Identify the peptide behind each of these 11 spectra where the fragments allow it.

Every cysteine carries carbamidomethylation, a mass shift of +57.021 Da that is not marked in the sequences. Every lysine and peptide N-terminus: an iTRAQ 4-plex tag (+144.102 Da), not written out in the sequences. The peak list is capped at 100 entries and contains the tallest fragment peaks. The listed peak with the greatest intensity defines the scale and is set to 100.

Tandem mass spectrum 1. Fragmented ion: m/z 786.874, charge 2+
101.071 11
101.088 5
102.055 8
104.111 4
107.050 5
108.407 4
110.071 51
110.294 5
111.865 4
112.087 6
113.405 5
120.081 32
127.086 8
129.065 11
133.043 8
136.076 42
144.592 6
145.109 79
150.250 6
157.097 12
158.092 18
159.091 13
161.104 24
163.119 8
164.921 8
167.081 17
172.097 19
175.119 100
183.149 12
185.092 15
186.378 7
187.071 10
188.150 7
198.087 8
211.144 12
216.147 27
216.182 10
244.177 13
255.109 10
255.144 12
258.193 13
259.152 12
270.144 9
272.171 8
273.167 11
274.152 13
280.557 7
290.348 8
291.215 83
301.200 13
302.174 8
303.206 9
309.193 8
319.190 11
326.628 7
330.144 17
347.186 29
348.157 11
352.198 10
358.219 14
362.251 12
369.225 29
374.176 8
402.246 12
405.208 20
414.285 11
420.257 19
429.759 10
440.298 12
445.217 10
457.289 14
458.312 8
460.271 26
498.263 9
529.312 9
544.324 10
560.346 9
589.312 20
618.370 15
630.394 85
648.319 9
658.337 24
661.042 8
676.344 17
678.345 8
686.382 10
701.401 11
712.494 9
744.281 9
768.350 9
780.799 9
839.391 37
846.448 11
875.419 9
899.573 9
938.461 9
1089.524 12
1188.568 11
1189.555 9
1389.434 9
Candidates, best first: no confident match

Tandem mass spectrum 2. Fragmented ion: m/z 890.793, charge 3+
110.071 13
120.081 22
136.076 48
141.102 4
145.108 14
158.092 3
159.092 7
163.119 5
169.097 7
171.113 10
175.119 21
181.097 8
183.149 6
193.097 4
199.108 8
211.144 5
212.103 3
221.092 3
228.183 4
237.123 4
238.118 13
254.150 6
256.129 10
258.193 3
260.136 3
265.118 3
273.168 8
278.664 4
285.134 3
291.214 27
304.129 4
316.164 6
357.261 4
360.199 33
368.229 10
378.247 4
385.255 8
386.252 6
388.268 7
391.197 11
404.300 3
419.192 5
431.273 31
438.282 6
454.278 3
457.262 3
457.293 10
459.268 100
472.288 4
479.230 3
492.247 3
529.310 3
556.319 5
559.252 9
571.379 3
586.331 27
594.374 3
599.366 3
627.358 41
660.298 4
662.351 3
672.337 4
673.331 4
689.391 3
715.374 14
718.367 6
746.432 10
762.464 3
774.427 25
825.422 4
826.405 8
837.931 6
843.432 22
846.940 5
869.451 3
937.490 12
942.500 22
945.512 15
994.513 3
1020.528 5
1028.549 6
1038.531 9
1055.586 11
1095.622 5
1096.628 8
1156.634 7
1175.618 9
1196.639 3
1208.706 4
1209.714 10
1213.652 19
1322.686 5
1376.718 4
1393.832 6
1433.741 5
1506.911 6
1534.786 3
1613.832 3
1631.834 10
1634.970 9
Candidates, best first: unidentified

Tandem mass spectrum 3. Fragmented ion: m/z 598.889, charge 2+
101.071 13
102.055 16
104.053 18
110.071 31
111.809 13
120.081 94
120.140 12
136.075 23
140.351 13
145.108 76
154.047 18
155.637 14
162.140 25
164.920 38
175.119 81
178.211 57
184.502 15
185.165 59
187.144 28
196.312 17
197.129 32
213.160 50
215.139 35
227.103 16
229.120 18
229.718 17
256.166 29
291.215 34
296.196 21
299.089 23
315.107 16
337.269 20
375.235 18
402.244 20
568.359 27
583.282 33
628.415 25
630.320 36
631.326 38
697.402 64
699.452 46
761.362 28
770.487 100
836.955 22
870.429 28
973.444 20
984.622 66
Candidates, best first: unknown

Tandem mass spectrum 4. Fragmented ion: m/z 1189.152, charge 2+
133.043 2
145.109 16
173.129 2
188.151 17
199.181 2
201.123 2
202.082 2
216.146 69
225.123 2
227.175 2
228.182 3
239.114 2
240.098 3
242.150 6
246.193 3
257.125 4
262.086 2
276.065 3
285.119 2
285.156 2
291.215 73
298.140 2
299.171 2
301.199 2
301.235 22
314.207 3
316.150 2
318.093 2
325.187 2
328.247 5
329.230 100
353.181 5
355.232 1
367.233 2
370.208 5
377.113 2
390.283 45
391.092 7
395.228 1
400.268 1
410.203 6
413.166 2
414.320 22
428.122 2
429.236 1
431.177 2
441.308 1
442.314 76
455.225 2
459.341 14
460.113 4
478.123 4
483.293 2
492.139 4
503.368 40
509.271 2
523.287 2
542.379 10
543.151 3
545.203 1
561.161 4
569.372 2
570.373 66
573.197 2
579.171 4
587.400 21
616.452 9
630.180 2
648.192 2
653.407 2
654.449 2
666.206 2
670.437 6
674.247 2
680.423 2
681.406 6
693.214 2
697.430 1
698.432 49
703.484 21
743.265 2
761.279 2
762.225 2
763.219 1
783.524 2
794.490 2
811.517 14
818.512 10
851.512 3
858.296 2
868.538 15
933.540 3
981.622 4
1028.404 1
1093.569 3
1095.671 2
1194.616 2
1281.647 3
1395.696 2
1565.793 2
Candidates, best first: not identified

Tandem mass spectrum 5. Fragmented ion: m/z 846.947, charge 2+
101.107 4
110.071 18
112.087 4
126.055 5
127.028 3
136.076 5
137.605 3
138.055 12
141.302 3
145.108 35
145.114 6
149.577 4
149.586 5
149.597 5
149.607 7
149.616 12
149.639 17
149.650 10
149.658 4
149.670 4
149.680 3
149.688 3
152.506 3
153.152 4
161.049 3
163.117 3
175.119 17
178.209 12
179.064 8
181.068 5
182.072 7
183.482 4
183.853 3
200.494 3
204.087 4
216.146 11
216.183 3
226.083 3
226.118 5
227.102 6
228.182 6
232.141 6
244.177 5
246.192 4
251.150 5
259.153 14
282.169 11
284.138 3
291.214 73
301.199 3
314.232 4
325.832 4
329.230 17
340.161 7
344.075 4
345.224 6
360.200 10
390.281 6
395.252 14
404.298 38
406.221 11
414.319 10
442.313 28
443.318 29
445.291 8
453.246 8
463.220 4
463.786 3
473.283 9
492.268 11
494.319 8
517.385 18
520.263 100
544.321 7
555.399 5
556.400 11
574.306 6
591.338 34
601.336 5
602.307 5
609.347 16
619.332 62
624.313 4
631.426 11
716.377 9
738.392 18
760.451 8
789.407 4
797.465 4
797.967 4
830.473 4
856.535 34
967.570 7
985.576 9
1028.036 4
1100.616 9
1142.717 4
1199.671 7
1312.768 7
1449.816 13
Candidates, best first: no peptide assigned

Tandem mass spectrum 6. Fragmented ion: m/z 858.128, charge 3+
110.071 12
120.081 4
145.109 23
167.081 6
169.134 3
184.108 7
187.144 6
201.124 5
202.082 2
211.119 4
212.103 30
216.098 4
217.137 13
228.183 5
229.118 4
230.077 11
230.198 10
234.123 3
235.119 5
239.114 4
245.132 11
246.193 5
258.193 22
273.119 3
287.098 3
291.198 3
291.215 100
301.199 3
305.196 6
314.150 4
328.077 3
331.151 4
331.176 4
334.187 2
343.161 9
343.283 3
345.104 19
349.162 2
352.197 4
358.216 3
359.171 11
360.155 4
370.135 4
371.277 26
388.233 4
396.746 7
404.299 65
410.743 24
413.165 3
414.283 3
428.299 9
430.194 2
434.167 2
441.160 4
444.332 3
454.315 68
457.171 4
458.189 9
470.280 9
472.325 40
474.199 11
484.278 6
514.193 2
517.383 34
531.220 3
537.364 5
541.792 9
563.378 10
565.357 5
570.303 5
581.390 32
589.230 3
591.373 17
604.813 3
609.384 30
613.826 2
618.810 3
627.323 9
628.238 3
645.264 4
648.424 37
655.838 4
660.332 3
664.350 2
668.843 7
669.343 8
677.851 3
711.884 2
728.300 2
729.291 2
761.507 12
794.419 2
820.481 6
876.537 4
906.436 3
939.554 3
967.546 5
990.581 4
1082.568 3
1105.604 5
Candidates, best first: no reliable match

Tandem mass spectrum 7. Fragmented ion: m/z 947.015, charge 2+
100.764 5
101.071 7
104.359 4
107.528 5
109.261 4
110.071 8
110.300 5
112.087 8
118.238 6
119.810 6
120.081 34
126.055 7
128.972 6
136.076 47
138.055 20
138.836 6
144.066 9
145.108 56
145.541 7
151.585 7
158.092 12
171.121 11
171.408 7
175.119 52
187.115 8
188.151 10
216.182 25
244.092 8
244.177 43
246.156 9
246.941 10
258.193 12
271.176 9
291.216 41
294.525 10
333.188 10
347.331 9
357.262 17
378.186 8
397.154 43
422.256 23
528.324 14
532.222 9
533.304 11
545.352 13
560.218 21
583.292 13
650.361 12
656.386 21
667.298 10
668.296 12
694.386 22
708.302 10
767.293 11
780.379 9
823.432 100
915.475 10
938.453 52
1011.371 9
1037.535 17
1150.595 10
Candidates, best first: unidentified

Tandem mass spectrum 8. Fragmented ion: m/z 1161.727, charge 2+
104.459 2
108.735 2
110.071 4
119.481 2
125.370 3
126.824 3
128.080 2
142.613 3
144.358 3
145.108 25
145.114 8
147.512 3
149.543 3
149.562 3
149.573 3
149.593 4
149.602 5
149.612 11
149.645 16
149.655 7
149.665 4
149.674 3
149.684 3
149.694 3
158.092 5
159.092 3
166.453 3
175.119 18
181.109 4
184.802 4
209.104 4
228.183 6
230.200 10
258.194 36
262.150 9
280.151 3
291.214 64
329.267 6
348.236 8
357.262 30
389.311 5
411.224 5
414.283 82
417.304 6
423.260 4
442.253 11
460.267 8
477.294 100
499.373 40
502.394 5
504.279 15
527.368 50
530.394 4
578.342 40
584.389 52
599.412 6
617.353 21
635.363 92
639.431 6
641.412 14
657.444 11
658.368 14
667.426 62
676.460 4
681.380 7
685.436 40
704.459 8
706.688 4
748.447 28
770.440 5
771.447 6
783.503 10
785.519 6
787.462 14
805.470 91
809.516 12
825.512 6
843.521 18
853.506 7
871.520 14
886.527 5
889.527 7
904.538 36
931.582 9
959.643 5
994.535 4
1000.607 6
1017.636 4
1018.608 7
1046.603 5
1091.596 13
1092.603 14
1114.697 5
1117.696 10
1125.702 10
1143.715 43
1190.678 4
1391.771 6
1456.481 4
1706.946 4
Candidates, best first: no confident match

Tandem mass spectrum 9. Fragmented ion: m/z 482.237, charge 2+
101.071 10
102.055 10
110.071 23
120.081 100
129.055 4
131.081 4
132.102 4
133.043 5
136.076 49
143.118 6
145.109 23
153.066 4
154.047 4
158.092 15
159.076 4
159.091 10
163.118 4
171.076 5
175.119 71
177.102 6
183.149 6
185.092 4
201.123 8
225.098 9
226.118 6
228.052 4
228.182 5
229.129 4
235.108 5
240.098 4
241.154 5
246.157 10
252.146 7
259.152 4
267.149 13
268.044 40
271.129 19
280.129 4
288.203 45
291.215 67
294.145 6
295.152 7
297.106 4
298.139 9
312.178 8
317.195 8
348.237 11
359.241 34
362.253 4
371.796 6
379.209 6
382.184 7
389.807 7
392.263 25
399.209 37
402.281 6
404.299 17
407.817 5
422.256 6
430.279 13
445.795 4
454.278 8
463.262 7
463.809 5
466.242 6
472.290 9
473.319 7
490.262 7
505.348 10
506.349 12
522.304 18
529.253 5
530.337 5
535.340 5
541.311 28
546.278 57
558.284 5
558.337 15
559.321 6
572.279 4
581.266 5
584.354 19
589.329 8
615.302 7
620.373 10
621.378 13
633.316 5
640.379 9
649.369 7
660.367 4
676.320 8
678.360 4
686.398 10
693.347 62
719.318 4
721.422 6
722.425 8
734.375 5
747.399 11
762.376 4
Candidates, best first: no peptide assigned

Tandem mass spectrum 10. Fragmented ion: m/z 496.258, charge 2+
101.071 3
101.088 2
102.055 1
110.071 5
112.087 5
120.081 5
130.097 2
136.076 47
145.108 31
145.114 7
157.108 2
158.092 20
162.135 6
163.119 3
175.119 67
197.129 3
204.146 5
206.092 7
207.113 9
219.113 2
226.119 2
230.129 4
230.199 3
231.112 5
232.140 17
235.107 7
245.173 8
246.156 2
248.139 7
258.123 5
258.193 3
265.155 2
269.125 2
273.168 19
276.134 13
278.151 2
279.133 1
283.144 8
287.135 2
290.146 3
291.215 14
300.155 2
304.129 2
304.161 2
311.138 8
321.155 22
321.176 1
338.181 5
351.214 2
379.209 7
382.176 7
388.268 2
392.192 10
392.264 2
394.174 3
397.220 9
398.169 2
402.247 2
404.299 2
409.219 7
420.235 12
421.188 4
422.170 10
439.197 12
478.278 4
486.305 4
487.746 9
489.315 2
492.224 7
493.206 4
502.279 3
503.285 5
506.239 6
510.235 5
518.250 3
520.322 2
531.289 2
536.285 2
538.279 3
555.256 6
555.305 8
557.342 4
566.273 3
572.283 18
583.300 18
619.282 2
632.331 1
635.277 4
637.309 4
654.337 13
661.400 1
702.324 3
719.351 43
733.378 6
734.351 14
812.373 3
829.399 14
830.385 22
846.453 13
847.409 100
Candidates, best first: unidentified

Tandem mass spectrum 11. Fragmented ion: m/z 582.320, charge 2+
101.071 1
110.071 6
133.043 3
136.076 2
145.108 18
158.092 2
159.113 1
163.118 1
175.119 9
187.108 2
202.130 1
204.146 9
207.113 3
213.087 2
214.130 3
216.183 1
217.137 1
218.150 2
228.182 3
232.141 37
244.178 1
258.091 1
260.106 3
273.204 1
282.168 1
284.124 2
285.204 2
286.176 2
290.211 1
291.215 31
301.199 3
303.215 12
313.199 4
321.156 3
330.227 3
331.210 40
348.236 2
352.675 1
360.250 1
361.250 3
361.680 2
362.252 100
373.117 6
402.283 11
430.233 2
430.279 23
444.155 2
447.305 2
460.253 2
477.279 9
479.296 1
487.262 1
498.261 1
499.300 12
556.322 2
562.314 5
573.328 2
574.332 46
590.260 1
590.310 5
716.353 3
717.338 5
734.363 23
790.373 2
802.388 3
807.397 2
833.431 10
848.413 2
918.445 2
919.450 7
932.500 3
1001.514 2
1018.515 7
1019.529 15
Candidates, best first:
1. SRAGGGGDAK	40%
2. anything else	60%
Ions assigned: 145.108 -> whole tag, 204.146 -> a1, 232.141 -> b1, 273.204 -> y1-H2O, 291.215 -> y1, 360.250 -> a2, 362.252 -> y2, 460.253 -> y3-NH3, 477.279 -> y3, 573.328 -> b5, 802.388 -> b8, 932.500 -> y9

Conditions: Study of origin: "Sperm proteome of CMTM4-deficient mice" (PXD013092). The sample is from Mus musculus. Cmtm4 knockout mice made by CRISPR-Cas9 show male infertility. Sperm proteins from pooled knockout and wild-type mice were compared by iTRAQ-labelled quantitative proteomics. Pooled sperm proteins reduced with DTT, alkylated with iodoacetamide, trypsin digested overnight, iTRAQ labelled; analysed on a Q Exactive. Sample details: material: sperm; itraq mix: Cmtm4 knockout and wild type. The sample was digested using trypsin. MS instrument: Q Exactive.